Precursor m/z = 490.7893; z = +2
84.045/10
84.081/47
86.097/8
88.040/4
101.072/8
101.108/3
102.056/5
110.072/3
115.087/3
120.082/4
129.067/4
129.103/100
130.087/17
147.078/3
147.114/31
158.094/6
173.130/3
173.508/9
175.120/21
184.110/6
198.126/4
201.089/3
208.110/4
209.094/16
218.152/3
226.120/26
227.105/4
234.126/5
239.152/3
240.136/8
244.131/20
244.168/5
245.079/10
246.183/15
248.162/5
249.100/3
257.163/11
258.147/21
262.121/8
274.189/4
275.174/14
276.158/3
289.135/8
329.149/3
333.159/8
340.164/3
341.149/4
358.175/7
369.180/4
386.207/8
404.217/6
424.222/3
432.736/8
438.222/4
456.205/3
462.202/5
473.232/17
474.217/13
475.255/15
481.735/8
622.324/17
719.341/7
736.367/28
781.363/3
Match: no reliable match
Precursor neutral mass: 979.564 Da

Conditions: The sample is from Saccharomyces cerevisiae. Sample conditions: method: nano C18 LC, Orbitrap Fusion DDA, label-free. Protease: trypsin. Fragmentation was carried out by HCD.